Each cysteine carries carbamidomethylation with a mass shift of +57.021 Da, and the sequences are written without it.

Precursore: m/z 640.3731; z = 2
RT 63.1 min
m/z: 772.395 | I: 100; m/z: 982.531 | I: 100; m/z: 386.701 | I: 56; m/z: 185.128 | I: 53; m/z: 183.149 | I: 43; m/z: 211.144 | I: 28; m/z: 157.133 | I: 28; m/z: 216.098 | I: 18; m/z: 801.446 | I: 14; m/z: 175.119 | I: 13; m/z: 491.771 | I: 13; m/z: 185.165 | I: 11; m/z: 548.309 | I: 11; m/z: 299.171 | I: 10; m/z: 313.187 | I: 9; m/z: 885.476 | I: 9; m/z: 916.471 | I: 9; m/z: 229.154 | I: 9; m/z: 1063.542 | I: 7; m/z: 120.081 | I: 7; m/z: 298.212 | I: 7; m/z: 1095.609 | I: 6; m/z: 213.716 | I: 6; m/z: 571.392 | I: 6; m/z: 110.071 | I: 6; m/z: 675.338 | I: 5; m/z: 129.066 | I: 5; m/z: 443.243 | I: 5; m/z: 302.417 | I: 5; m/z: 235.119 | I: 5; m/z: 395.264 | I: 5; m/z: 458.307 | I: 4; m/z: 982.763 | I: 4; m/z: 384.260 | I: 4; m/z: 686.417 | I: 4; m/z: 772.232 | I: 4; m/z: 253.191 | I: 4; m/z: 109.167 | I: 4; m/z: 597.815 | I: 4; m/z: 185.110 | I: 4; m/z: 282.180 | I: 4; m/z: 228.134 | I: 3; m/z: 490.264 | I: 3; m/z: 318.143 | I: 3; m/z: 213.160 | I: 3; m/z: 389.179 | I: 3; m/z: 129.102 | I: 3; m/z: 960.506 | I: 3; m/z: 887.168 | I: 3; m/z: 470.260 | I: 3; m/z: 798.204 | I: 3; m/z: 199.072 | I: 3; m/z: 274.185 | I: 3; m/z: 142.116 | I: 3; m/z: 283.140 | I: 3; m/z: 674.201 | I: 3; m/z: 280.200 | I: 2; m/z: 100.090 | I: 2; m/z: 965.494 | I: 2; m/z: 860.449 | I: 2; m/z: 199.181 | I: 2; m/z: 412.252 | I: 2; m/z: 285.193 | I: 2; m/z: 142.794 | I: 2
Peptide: AILPLPGQSVER (prob. 0.99)
Modifications: none; Theoretical neutral mass: 1278.7296 Da; Precursor mass error: +1.6 ppm; Cleavages seen: 7 of 11; Protein match: Inter-alpha-trypsin inhibitor heavy chain H4 (ITIH4, Q14624); Protein positions: 734-745; Measured neutral mass: 1278.732 Da; Termini: one end was not made by the enzyme; Order not shown by the fragments: A1-I2, G7-Q8, S9-E11
Marked peaks: 175.12 y1 +R, 490.26 y4 +SVE, 675.34 y6 +GQ, 772.40 y7 +P, 386.70 y7^2+, 885.48 y8 +L, 443.24 y8^2+, 982.53 y9 +P, 491.77 y9^2+, 1095.61 y10 +L, 548.31 y10^2+, 185.13 b2 +AI, 298.21 b3 +L, 395.26 b4 +P, 965.49 y9-NH3, 280.20 b3-H2O, 157.13 a2, 183.15 LP-CO internal, 211.14 LP internal, 216.10 QS internal, 283.14 PGQ internal

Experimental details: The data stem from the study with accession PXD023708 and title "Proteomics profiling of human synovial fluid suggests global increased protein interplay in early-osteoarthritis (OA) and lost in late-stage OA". The sample was sourced from Homo sapiens. Conditions of this sample: material: synovial fluid; clinical group: knee osteoarthritis. Proteolysis was carried out with trypsin. Precursors were fragmented using HCD; instrument: Q Exactive HF-X.